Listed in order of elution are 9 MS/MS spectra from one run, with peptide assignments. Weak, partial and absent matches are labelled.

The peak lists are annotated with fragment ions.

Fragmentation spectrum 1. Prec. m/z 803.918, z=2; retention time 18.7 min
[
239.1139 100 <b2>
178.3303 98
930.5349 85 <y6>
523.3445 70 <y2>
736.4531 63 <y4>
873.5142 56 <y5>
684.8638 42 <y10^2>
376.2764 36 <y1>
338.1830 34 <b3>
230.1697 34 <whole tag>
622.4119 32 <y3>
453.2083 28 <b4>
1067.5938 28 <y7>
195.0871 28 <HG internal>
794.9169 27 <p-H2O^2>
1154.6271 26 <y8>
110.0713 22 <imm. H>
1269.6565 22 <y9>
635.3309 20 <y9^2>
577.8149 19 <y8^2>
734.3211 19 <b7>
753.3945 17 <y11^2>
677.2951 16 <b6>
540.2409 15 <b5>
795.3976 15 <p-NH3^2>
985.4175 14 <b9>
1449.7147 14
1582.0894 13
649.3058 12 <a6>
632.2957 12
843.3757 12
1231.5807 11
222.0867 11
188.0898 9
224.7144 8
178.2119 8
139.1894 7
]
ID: THVDSHGHNVFK(+229.16) [0.99]
Modified residues: a TMT 6/10/11-plex tag on K12
Molecular formula: C68[13C]4H108N21[15N]O20
Source protein: DNA replication licensing factor MCM2 (MCM2, P49736)
Organism: Homo sapiens
Measured neutral mass: 1605.821 Da

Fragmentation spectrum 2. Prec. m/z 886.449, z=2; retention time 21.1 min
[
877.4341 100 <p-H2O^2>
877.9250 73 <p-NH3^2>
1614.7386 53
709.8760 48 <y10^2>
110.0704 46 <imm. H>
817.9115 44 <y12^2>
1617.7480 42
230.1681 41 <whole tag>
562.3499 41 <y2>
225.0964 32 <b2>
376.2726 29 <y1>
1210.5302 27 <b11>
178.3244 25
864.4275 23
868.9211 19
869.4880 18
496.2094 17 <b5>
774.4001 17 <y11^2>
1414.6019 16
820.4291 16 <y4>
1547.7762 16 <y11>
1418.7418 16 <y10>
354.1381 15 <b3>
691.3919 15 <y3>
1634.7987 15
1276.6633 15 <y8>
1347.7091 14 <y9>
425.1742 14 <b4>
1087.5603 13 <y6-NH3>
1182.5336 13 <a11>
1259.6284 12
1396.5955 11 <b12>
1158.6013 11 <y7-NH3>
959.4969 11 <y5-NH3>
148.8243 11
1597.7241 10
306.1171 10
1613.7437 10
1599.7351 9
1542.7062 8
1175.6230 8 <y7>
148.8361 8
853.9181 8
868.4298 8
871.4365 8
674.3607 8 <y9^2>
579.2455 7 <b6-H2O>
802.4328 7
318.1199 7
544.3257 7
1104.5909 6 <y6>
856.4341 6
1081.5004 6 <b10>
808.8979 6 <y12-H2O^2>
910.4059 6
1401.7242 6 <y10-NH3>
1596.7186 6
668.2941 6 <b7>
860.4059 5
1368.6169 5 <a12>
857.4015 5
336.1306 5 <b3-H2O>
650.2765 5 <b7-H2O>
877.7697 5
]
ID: HSEAATAQREEWK(+229.16) [0.99]
Modified residues: a TMT 6/10/11-plex tag on K13
Molecular formula: C73[13C]4H119N22[15N]O25
Source protein: Heterogeneous nuclear ribonucleoprotein D0 (HNRNPD, Q14103)
Organism: Homo sapiens
Measured neutral mass: 1770.883 Da

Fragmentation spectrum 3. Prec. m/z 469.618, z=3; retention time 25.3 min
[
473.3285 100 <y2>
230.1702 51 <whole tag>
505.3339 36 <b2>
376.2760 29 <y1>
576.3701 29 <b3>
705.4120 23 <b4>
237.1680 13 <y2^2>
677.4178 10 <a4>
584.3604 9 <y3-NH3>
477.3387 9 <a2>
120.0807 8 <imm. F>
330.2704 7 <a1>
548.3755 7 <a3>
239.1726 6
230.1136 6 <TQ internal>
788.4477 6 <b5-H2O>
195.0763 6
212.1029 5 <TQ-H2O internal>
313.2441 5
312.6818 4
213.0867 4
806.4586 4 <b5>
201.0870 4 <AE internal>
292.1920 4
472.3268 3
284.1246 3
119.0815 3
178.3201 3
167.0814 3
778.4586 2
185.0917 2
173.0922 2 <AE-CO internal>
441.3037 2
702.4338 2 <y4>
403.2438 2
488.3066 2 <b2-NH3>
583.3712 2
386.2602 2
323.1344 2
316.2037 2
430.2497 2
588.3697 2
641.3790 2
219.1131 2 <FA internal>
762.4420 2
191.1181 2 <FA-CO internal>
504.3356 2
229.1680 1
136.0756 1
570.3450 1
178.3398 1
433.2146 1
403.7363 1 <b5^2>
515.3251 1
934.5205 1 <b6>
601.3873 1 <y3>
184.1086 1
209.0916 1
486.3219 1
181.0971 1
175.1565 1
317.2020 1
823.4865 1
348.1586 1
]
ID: K(+229.16)FAETQPK(+229.16) [0.85]
Modified residues: a TMT 6/10/11-plex tag on K1 and a TMT 6/10/11-plex tag on K8
Molecular formula: C59[13C]8H109N13[15N]2O17
Source protein: Elongation factor 1-gamma (EEF1G, P26641)
Organism: Homo sapiens
Measured neutral mass: 1405.832 Da

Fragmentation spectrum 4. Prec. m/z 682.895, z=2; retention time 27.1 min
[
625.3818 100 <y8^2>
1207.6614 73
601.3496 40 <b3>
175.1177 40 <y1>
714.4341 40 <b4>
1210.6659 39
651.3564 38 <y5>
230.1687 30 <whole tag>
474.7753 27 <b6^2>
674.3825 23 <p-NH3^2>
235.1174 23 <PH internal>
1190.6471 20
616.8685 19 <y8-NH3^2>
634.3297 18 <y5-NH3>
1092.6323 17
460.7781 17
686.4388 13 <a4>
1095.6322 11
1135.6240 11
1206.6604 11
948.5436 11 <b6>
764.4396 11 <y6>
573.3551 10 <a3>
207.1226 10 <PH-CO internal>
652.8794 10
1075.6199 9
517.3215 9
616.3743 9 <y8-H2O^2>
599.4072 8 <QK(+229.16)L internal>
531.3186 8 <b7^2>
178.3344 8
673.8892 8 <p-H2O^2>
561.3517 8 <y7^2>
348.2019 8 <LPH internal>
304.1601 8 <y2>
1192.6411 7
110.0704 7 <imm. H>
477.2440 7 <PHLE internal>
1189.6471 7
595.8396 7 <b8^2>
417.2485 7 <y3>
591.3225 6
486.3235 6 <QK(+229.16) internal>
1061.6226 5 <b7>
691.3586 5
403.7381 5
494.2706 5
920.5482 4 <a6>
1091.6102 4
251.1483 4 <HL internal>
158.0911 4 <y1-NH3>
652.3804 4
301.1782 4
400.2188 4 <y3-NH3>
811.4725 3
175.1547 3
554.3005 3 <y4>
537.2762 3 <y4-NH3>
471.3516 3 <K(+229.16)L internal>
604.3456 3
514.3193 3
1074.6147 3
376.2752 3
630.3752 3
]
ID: DQK(+229.16)LPHLER [0.99]
Modified residues: a TMT 6/10/11-plex tag on K3
Molecular formula: C57[13C]4H102N17[15N]O17
Source protein: Trifunctional purine biosynthetic protein adenosine-3 (GART, P22102)
Organism: Homo sapiens
Measured neutral mass: 1363.775 Da

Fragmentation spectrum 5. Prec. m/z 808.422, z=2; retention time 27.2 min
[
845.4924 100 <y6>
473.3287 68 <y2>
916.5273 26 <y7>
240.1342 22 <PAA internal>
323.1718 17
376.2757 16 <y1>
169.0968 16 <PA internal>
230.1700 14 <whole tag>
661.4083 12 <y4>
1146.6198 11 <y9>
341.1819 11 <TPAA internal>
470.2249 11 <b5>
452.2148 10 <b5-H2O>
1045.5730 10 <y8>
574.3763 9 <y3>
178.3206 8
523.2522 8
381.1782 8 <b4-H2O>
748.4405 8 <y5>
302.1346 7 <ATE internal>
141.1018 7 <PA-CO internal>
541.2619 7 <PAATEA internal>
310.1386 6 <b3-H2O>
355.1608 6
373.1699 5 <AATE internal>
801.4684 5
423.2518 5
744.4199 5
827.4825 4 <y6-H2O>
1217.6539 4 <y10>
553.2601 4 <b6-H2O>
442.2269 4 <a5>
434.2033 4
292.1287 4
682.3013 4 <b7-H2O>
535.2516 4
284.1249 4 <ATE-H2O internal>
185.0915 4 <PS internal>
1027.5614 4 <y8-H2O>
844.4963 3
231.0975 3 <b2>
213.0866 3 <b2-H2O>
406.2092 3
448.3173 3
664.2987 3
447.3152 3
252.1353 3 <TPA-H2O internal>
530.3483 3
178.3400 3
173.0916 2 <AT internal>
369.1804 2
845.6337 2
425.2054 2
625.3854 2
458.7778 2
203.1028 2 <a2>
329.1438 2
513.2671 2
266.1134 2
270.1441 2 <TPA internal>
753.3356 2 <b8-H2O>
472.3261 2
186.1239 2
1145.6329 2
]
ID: ETPAATEAPSSTPK(+229.16) [0.99]
Modified residues: a TMT 6/10/11-plex tag on K14
Molecular formula: C66[13C]4H115N16[15N]O26
Source protein: Brain acid soluble protein 1 (BASP1, P80723)
Organism: Homo sapiens
Measured neutral mass: 1614.829 Da

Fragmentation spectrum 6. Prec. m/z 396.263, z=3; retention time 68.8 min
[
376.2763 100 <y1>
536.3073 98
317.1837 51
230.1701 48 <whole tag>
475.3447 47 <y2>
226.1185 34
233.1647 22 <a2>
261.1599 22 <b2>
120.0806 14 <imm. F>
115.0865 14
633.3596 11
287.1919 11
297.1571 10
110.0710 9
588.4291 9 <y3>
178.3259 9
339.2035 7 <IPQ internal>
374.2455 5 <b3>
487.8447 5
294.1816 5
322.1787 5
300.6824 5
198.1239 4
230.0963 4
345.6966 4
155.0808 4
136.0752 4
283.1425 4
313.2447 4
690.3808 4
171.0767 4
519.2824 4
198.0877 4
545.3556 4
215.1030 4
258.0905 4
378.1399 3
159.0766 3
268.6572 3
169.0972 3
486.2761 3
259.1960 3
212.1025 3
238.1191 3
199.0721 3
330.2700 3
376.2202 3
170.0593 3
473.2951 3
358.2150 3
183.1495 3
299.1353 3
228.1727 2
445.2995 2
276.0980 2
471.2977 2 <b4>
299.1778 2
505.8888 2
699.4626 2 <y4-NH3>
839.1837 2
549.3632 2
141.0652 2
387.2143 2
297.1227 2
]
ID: FIIPQIVK(+229.16) [0.99]
Modified residues: a TMT 6/10/11-plex tag on K8
Molecular formula: C56[13C]4H100N11[15N]O12
Source protein: L-lactate dehydrogenase B chain (LDHB, P07195)
Organism: Homo sapiens
Measured neutral mass: 1185.767 Da

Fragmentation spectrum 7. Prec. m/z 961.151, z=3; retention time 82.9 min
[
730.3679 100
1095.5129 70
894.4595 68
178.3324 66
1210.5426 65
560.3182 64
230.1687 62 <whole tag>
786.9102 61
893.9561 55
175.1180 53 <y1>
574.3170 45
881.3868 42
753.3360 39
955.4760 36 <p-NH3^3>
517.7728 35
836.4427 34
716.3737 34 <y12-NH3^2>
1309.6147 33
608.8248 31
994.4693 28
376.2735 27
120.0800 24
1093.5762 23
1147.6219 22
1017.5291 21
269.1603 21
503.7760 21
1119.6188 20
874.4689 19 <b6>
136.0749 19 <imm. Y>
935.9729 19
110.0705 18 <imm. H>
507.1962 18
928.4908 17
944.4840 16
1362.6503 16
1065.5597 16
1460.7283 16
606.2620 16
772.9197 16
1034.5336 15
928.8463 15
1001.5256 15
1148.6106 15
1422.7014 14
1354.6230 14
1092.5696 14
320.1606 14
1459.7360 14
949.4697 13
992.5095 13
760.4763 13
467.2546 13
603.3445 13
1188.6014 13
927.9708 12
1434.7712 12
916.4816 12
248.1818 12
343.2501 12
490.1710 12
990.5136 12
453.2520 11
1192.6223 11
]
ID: (+229.16)-HSVTGYGDC(+57.02)AVGARYQDELTALLR [0.35]
Measured neutral mass: 2880.431 Da

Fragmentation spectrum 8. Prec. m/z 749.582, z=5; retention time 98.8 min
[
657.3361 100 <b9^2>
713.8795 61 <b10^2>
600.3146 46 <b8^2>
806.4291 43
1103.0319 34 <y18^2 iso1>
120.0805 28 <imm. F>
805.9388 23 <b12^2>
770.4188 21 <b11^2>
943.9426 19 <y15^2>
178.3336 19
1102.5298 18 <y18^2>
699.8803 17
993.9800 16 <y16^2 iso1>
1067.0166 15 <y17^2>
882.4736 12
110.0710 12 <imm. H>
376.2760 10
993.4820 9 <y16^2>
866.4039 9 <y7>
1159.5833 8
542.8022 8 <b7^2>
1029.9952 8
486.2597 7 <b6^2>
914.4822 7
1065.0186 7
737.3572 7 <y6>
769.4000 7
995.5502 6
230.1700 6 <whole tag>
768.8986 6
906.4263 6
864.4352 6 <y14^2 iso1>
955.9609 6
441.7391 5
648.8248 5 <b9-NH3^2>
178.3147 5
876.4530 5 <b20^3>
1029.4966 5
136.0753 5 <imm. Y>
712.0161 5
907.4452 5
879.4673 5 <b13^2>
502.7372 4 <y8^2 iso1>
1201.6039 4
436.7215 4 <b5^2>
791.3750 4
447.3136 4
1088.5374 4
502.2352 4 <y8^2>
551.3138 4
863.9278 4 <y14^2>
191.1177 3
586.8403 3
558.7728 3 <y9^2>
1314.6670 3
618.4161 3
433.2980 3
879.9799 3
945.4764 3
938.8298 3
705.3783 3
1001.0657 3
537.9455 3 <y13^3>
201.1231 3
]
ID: (+229.16)-QNRDEVLDNLLAFVC(+57.02)DIRPEIHENYRIN(+0.98)G as its M+1 isotope [0.65]; alternatively (+229.16)-QNRDEVLDNLLAFVC(+57.02)DIRPEIHEN(+0.98)YRING as its M+1 isotope [0.05]
Measured neutral mass: 3742.874 Da (M+1 peak)

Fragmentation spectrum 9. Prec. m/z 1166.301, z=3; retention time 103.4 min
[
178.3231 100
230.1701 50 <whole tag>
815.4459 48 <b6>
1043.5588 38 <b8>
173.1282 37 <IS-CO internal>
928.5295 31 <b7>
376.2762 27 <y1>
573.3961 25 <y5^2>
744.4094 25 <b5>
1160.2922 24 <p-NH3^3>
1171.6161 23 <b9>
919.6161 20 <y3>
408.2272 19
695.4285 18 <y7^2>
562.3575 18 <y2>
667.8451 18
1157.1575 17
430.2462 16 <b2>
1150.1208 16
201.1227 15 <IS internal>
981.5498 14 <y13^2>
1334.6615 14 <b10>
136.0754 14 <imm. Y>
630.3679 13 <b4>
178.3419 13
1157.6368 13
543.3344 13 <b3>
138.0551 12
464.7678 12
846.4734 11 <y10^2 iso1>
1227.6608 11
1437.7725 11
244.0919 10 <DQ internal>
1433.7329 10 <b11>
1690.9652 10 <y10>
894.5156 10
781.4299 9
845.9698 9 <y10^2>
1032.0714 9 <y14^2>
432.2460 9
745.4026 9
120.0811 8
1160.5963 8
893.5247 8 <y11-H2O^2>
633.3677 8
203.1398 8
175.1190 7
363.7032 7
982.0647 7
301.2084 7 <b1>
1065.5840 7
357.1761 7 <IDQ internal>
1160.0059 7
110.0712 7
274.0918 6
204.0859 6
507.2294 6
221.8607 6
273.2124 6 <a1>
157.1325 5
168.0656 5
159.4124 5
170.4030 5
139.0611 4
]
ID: (+229.16)-AEISNAIDQYVTGTIGEDEDLIK(+229.16)WK(+229.16) as its M+1 isotope [0.99]
Modified residues: a TMT 6/10/11-plex tag on the N-terminus, a TMT 6/10/11-plex tag on K23 and a TMT 6/10/11-plex tag on K25
Molecular formula: C148[13C]12H254N33[15N]3O50
Source protein: Bifunctional purine biosynthesis protein ATIC (ATIC, P31939)
Organism: Homo sapiens
Measured neutral mass: 3495.881 Da (M+1 peak)

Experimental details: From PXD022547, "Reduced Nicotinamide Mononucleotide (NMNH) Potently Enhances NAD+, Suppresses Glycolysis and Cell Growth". The sample was sourced from Homo sapiens. Sample conditions: material: cultured cells. Digested with trypsin. Instrument used: Orbitrap Fusion Lumos. Fragmentation used: HCD.